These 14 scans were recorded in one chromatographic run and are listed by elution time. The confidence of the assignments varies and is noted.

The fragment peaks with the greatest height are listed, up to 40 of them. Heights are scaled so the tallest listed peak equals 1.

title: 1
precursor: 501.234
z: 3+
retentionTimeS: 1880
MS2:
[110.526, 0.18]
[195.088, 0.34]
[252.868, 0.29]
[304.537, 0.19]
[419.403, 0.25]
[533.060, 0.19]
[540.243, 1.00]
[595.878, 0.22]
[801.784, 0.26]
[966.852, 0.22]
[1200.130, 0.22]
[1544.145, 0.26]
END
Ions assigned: 195.09 (b2); 540.24 (y9++)
Ranked matches:
1. GHNIPC(+57.02)THHGTNR selected as M+1 (uncertain, 60%)

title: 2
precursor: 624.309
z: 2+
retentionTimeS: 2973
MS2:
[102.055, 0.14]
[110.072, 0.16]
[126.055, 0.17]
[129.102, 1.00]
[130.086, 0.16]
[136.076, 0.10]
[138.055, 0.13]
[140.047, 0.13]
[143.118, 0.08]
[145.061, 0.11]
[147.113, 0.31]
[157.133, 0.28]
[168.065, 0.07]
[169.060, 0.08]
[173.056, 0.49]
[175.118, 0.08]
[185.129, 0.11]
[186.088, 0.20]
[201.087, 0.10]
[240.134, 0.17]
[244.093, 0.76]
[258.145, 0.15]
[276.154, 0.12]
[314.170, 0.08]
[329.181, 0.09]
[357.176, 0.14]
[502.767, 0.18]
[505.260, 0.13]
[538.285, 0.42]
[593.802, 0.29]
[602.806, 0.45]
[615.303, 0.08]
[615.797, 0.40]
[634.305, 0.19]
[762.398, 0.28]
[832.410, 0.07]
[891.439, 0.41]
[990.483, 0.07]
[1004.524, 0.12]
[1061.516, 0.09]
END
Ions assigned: 102.06 (E immonium); 129.10 (y1-H2O); 130.09 (y1-NH3); 145.06 (a1); 147.11 (y1); 157.13 (internal AI-CO); 173.06 (b1); 185.13 (internal AI); 244.09 (b2); 258.15 (y2-H2O); 276.15 (y2); 314.17 (internal AIE); 329.18 (a3); 357.18 (b3); 502.77 (y8++); 505.26 (y4); 538.29 (y9++); 615.30 (p-H2O++); 615.80 (p-NH3++); 634.31 (y5); 762.40 (y6); 891.44 (y7); 1004.52 (y8)
Ranked matches:
1. (+43.01)-EAIEKETQEK (probable, 90%)

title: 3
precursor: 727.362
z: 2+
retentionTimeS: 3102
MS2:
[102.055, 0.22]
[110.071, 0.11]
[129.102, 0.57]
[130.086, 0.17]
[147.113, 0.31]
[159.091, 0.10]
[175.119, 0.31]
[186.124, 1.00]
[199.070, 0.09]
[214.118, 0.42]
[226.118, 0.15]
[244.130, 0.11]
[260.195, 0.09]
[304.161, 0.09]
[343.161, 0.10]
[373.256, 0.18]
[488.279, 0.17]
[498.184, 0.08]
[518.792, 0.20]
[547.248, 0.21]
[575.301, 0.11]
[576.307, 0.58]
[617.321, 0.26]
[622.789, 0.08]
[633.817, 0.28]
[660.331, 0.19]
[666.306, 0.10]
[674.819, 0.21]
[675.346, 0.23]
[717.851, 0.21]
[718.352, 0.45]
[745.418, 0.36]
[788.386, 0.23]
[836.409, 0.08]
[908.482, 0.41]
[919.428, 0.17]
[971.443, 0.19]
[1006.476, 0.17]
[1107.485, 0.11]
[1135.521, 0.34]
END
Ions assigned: 102.06 (E immonium); 159.09 (W immonium); 175.12 (y1); 373.26 (y3); 488.28 (y4); 518.79 (y8++); 576.31 (y9++); 617.32 (y5); 633.82 (y10++); 717.85 (p-H2O++); 718.35 (p-NH3++); 745.42 (y6); 908.48 (y7)
Ranked matches:
1. WDDKYKEDVVR selected as M+1 (secure, 99%)

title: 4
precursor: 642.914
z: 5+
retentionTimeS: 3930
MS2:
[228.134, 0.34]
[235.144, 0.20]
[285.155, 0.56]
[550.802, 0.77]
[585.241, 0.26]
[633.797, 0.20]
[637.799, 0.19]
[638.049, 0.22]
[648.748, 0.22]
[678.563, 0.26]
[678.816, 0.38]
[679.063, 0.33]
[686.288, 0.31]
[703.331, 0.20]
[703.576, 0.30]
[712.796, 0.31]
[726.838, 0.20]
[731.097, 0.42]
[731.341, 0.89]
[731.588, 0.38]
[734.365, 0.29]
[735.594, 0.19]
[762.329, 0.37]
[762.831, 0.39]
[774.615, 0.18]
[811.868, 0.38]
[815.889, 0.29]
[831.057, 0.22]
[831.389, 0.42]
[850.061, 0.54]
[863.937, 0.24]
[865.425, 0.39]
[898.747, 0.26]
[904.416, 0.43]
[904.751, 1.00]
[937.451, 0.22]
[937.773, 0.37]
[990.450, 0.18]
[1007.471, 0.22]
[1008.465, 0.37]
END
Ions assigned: 285.16 (internal GVQ); 550.80 (b11++); 585.24 (y4); 648.75 (y10++); 686.29 (y5); 712.80 (y11++); 762.33 (y12++); 762.83 (y12++ iso1); 811.87 (y13++); 831.06 (y21+++); 831.39 (y21+++ iso1); 850.06 (y22+++); 904.42 (y23+++); 904.75 (y23+++ iso1); 937.45 (y24+++)
Ranked matches:
1. LGVQVYGPGKTEQEVVVKDNEDHTYSC(+57.02)R selected as M+3 (favoured, 70%)
2. LGVQVYGPGKTEQ(+0.98)EVVVKDNEDHTYSC(+57.02)R selected as M+2 (outside chance, 15%)

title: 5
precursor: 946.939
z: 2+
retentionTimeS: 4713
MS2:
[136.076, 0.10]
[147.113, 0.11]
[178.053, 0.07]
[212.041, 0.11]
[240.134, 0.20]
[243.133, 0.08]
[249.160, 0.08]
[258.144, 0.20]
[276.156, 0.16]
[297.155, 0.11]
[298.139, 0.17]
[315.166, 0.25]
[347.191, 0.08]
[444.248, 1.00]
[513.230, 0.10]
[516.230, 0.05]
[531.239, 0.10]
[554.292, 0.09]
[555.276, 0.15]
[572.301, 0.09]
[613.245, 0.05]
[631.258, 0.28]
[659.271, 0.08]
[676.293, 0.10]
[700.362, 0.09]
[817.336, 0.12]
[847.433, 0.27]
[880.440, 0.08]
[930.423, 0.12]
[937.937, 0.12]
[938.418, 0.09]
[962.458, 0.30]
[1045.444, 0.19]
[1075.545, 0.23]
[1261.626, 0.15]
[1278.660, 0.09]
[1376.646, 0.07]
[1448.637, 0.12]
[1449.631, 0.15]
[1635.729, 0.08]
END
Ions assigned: 147.11 (y1); 240.13 (b2-H2O); 258.14 (b2); 276.16 (y2); 297.16 (internal QPA); 298.14 (internal PAE); 347.19 (y3); 444.25 (y4); 516.23 (b4); 554.29 (y5-H2O); 555.28 (y5-NH3); 572.30 (y5); 613.25 (b5-H2O); 631.26 (b5); 700.36 (y6); 817.34 (b6); 847.43 (y7); 930.42 (b7); 937.94 (p-NH3++); 962.46 (y8); 1045.44 (b8); 1075.55 (y9); 1261.63 (y10); 1376.65 (y11); 1448.64 (b11); 1449.63 (b11 iso1)
Ranked matches:
1. KEEEDWIDFQQPAEK selected as M+1 (secure, 99%)

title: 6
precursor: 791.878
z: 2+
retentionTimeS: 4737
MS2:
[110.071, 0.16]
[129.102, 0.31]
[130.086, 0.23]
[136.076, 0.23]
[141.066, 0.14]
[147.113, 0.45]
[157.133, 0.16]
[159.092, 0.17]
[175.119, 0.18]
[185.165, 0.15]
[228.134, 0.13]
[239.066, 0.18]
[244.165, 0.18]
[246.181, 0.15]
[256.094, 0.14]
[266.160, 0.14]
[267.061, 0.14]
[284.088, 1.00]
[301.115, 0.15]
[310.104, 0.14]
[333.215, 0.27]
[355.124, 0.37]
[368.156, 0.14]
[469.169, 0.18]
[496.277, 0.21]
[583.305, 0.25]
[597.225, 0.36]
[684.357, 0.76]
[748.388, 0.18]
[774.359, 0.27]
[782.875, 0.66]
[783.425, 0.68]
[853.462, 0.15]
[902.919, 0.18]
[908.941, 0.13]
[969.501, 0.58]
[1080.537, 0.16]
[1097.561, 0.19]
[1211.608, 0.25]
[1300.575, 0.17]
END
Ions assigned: 129.10 (y1-H2O); 130.09 (y1-NH3); 136.08 (Y immonium); 147.11 (y1); 159.09 (W immonium); 246.18 (y2); 284.09 (b2-NH3); 301.12 (b2); 333.22 (y3); 355.12 (b3-NH3); 469.17 (b4-NH3); 496.28 (y4); 583.31 (y5); 597.23 (b5-NH3); 684.36 (y6); 782.88 (p-H2O++); 783.43 (y7); 969.50 (y8); 1080.54 (y9-NH3); 1097.56 (y9); 1211.61 (y10)
Ranked matches:
1. QD(+57.02)ANQWVTSYSVK (uncertain, 60%)
2. (+57.02)-QDANQWVTSYSVK (outside chance, 5%)

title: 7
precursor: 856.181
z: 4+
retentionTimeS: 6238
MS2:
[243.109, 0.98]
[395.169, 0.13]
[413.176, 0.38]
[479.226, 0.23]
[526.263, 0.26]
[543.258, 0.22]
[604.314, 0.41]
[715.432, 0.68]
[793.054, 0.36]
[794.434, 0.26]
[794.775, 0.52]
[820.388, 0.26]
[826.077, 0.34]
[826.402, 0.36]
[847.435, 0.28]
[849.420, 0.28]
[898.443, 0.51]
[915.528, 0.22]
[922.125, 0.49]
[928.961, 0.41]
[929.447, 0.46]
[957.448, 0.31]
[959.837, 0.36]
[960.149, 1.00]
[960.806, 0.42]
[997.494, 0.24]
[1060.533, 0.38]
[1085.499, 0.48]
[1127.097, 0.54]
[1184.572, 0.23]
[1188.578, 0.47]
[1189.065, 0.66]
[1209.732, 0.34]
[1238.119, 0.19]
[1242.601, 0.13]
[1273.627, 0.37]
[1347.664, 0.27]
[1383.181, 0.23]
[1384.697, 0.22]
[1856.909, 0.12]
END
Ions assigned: 243.11 (b2); 413.18 (b4-H2O); 479.23 (y8++); 526.26 (b5-H2O); 543.26 (y10++); 604.31 (y5); 820.39 (y7); 849.42 (y25+++); 898.44 (y26+++); 922.13 (y27+++); 928.96 (y18++); 957.45 (y8); 1085.50 (y10); 1184.57 (y11); 1188.58 (y23++); 1238.12 (y24++); 1273.63 (y25++); 1384.70 (y13); 1856.91 (y18)
Ranked matches:
1. NQSTIIAFAVGGNYKPGNGFSIVGAHTDSPC(+57.02)LK selected as M+1 (favoured, 80%)
2. NQSTIIAFAVGGNYKPGN(+0.98)GFSIVGAHTDSPC(+57.02)LK (outside chance, 5%)

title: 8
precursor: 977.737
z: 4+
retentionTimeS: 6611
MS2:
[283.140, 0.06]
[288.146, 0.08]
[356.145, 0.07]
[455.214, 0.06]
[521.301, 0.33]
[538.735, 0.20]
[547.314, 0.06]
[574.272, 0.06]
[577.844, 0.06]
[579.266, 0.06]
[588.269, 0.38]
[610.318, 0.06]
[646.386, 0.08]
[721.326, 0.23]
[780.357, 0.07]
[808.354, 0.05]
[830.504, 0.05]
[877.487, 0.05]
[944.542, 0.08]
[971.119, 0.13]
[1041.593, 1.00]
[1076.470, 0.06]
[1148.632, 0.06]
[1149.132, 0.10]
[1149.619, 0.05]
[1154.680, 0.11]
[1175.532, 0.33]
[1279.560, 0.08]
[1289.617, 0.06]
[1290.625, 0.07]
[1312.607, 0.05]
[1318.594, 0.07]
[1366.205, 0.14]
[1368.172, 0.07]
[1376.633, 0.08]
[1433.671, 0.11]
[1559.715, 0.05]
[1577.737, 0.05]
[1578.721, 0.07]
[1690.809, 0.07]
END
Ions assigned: 283.14 (internal PNA); 356.15 (internal PEE); 455.21 (internal PEEV); 521.30 (y10++); 538.74 (b9++); 547.31 (y5); 577.84 (y11++); 579.27 (b10-H2O++); 588.27 (b10++); 610.32 (internal PNALVD); 646.39 (y6); 721.33 (b6); 830.50 (y8); 944.54 (y9); 1041.59 (y10); 1076.47 (b9); 1154.68 (y11); 1175.53 (b10); 1318.59 (b24-NH3++); 1366.21 (y26++); 1376.63 (b25++)
Ranked matches:
1. HKNPEDPEEVPGGFVSDC(+57.02)NKDSLTVIPNALVDITAK selected as M+2 (probable, 90%)

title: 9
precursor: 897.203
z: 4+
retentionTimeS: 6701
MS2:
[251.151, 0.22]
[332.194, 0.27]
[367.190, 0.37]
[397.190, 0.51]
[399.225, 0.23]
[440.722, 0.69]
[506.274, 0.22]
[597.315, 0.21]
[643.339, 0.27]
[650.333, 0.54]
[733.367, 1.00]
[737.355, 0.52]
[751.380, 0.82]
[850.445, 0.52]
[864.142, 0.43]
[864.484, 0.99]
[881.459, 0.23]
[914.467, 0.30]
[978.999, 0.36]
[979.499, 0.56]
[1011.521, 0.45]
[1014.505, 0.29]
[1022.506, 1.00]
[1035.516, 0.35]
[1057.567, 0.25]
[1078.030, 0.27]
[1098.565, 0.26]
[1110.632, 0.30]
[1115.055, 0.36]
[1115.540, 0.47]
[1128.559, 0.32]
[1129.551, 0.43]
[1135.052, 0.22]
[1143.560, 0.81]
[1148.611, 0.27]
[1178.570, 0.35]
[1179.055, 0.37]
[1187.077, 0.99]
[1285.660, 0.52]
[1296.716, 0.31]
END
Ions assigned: 251.15 (internal IH); 332.19 (y3); 397.19 (internal PPAM); 597.32 (b6); 643.34 (y11++); 733.37 (b8-H2O); 737.36 (y6); 751.38 (b8); 850.45 (b9); 914.47 (y16++); 979.00 (y17++); 979.50 (y17++ iso1); 1022.51 (y18++); 1035.52 (y9); 1078.03 (y19-NH3++); 1098.57 (b11); 1115.06 (y20++); 1128.56 (y32+++); 1135.05 (y21-NH3++); 1143.56 (y21++); 1148.61 (y10); 1178.57 (y22-NH3++); 1187.08 (y22++); 1285.66 (y11)
Ranked matches:
1. TVPPAMPGVTFLSGGQSEEQATIHLNAINQYQGK selected as M+2 (probable, 90%)

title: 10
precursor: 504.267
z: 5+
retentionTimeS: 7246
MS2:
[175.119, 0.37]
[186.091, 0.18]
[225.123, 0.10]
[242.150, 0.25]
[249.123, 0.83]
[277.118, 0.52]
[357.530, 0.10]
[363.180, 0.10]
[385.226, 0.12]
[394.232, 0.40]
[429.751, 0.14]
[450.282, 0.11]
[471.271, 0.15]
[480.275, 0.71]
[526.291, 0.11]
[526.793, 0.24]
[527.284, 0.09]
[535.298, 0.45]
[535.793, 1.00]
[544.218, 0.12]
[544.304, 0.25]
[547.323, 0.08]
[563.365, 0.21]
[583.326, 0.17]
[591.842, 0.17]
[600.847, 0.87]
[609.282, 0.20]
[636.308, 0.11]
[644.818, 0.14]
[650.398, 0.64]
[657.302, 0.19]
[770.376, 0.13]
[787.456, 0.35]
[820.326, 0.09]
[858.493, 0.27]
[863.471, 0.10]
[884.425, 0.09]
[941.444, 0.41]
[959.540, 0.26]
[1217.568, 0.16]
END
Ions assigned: 175.12 (y1); 242.15 (internal LQ); 249.12 (a2); 277.12 (b2); 385.23 (y6-H2O++); 394.23 (y6++); 429.75 (y7++); 450.28 (y3); 471.27 (y8-H2O++); 480.28 (y8++); 535.30 (y9-H2O++); 535.79 (y9-NH3++); 544.30 (y9++); 563.37 (y4); 591.84 (y10-H2O++); 600.85 (y10++); 609.28 (b11++); 650.40 (y5); 770.38 (b14-H2O++); 787.46 (y6); 820.33 (b7); 858.49 (y7); 959.54 (y8); 1217.57 (b11)
Ranked matches:
1. FESGDFHLINGVLQTAHSLFKR selected as M+1 (secure, 99%)

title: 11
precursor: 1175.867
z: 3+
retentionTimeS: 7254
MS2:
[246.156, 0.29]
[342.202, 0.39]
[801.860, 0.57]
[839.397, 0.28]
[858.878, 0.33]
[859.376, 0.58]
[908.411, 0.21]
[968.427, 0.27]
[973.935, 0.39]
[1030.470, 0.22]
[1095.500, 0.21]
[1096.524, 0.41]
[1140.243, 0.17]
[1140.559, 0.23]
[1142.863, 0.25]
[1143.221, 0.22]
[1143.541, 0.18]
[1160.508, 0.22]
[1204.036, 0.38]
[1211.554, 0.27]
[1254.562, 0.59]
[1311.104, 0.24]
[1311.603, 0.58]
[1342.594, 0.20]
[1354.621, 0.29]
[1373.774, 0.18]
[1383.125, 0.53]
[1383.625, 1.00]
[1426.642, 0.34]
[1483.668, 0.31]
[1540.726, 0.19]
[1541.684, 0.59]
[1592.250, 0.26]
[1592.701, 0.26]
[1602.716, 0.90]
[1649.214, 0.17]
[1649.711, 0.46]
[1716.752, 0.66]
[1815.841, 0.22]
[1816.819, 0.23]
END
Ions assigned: 246.16 (y2); 342.20 (b3); 801.86 (y13++); 839.40 (y7); 858.88 (y14++); 859.38 (y14++ iso1); 908.41 (y15++); 968.43 (y8); 973.94 (y16++); 1030.47 (y17++); 1096.52 (y9); 1160.51 (y19++); 1204.04 (y20++); 1211.55 (y10); 1254.56 (y21++); 1311.10 (y22++); 1311.60 (y22++ iso1); 1342.59 (y11); 1354.62 (y23++); 1383.13 (y24++); 1383.63 (y24++ iso1); 1426.64 (y25++); 1483.67 (y26++); 1602.72 (y13); 1649.21 (y29++); 1649.71 (y29++ iso1); 1716.75 (y14); 1815.84 (y15)
Ranked matches:
1. LLDTDNSGSLTSMELMVNPYMDKEYTAEEAR selected as M+2 (favoured, 80%)
2. LLDTDN(+0.98)SGSLTSMELMVNPYMDKEYTAEEAR selected as M+1 (outside chance, 15%)

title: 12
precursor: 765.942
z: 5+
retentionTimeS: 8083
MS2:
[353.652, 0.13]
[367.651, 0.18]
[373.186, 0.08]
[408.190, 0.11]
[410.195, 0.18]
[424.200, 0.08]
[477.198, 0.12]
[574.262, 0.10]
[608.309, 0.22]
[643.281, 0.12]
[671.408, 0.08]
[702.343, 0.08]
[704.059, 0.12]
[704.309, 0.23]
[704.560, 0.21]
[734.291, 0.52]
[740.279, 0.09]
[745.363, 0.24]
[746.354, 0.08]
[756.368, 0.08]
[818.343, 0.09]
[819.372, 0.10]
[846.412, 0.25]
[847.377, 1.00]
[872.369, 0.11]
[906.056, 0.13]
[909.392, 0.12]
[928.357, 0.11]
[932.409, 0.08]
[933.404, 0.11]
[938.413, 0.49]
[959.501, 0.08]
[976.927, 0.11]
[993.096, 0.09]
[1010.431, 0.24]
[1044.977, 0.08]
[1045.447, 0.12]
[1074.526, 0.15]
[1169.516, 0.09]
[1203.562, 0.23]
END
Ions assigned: 367.65 (b6++); 373.19 (y6++); 408.19 (y3); 424.20 (b7++); 477.20 (internal PTYD); 574.26 (b5); 608.31 (y5); 702.34 (y12++); 734.29 (b6); 745.36 (y6); 846.41 (y7); 847.38 (b7); 872.37 (y21+++); 906.06 (y22+++); 938.41 (y23+++); 959.50 (y8); 993.10 (b24+++); 1010.43 (b8); 1044.98 (y17++); 1074.53 (y9); 1203.56 (y10)
Ranked matches:
1. SGDKWC(+57.02)IYPTYDFTHC(+57.02)LC(+57.02)DSIEDITHSLC(+57.02)TK selected as M+3 (secure, 99%)

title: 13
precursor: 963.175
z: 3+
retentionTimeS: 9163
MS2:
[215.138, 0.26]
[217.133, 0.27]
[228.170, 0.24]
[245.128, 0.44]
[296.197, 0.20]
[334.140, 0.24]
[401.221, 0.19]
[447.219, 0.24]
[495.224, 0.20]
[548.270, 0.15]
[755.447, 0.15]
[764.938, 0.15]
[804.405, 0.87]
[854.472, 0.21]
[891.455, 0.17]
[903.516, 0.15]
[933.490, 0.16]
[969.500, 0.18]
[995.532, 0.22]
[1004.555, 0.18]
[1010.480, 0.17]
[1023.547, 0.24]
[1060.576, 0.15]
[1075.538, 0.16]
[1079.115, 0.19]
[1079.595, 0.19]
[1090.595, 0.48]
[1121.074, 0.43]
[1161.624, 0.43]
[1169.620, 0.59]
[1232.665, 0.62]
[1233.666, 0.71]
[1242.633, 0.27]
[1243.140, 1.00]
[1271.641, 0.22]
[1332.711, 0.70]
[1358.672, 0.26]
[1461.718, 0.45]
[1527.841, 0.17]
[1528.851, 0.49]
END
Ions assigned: 228.17 (b2); 755.45 (y7); 995.53 (y19++); 1010.48 (b8); 1090.60 (y10); 1161.62 (y11); 1232.67 (y12); 1233.67 (y12 iso1); 1527.84 (y15); 1528.85 (y15 iso1)
Ranked matches:
1. VKYDIFEDFISPVVAASTFLHTAVSK selected as M+3 (probable, 90%)

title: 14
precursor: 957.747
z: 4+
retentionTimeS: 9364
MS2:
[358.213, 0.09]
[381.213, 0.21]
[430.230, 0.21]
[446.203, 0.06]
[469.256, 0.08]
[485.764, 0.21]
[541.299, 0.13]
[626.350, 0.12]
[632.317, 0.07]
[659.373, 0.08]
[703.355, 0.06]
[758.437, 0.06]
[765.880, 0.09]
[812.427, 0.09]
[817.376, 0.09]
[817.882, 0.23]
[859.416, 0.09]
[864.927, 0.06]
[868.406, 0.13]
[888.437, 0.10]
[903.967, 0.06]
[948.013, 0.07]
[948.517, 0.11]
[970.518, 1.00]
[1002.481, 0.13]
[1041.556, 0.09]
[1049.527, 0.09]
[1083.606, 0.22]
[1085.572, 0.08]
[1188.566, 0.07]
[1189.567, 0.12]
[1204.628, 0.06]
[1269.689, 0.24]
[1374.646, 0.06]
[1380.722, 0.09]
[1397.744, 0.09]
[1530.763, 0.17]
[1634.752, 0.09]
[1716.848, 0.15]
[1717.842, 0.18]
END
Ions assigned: 358.21 (internal PFL); 430.23 (y4); 485.76 (y9++); 541.30 (y5-NH3); 626.35 (internal PSLTVQ); 659.37 (y6); 758.44 (y7); 864.93 (b15-NH3++); 948.01 (y17++); 948.52 (y17++ iso1); 970.52 (y9); 1083.61 (y10); 1269.69 (y11); 1380.72 (y12-NH3); 1397.74 (y12)
Ranked matches:
1. NTPFLYDLVMTHALEWPSLTVQWLPDVTKPEGK selected as M+2 (probable, 85%)

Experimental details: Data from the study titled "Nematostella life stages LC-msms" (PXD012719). The specimen is from Nematostella vectensis. Proteins were digested with trypsin. Mass spectrometer: Q Exactive. Fragmentation method: HCD.